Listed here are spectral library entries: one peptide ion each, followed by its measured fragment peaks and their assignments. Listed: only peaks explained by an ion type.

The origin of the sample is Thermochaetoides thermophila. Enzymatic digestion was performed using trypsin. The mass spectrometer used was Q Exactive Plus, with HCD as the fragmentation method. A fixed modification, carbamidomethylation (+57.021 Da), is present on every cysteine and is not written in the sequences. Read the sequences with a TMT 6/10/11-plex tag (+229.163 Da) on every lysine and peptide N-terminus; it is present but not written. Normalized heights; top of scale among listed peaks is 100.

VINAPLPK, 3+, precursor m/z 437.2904
183.149|8.36 <int. PL-CO>
211.144|2.00 <int. PL>
228.134|1.11 <int. IN>
230.170|13.68 <tag ion>
237.167|16.54 <y2 2+>
301.243|3.91 <a1>
329.238|11.18 <b1>
376.275|24.80 <y1>
442.321|12.23 <b2>
473.327|100.00 <y2>
528.370|3.04 <a3>
556.364|57.67 <b3>
586.412|3.38 <y3>
599.407|16.15 <a4>
610.375|1.71 <b4-NH3>
627.401|78.32 <b4>
683.464|2.80 <y4>
724.453|1.47 <b5>
809.543|2.09 <a6>
837.538|2.43 <b6>
Reliability: 99%

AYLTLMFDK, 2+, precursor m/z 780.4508
120.081|17.10 <immonium F>
230.170|82.20 <tag ion>
273.212|15.18 <a1>
301.206|41.35 <b1>
376.275|100.00 <y1>
464.269|42.80 <b2>
491.302|14.86 <y2>
577.353|36.65 <b3>
638.371|24.64 <y3>
678.401|37.00 <b4>
769.413|37.54 <y4>
791.490|30.39 <b5>
882.492|19.15 <y5>
922.525|19.02 <b6>
983.542|29.18 <y6>
1096.627|16.44 <y7>
1184.619|24.12 <b8>
1259.689|15.13 <y8>
Reliability: 99%

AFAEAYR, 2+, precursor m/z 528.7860
112.087|6.86 <immonium R-NH3>
136.075|45.17 <immonium Y>
158.092|19.06 <y1-NH3>
175.119|72.96 <y1>
230.170|50.98 <tag ion>
273.212|13.85 <a1>
301.207|26.57 <b1>
321.155|24.53 <y2-NH3>
392.192|8.05 <y3-NH3>
409.219|45.36 <y3>
420.280|6.37 <a2>
448.275|20.56 <b2>
519.313|33.43 <b3>
519.783|8.27 <precursor-H2O 2+>
609.299|12.97 <y5>
620.360|14.19 <a4>
648.355|100.00 <b4>
691.398|11.00 <a5>
719.392|83.25 <b5>
756.368|28.32 <y6>
854.460|7.63 <a6>
882.459|14.06 <b6>
Reliability: 99%

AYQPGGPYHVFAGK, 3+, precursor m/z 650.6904
110.071|84.47 <immonium H>
136.075|7.14 <immonium Y>
209.139|9.98 <int. HV-CO>
230.170|26.94 <tag ion>
237.134|10.02 <int. HV>
301.206|7.78 <b1>
376.274|18.65 <y1>
433.296|45.24 <y2>
444.268|13.13 <y6 2+>
464.269|11.16 <b2>
504.333|61.96 <y3>
564.334|6.67 <a3>
592.328|73.19 <b3>
600.802|100.00 <b9 2+>
679.872|14.16 <y11 2+>
723.871|11.45 <b11 2+>
724.372|11.57 <b11 2+ isotope>
746.402|16.56 <b5>
750.470|89.96 <y5>
775.430|7.47 <a6>
803.424|79.40 <b6>
887.529|17.38 <y6>
1035.545|27.51 <a8>
1046.508|8.70 <b8-NH3>
1063.539|99.17 <b8>
Reliability: 99%

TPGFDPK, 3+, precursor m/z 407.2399
120.081|66.11 <immonium F>
155.081|3.77 <int. PG>
230.170|30.40 <tag ion>
237.167|42.99 <y2 2+>
263.102|4.18 <int. FD>
302.149|2.22 <int. PGF>
303.222|14.69 <a1>
331.217|48.05 <b1>
359.248|1.57 <y1-NH3>
376.275|74.76 <y1>
417.176|7.58 <int. PGFD>
457.296|11.26 <a3>
467.281|1.99 <b3-H2O>
473.328|100.00 <y2>
485.291|97.90 <b3>
588.355|2.95 <y3>
604.365|19.62 <a4>
632.360|16.69 <b4>
747.387|10.72 <b5>
Reliability: 98%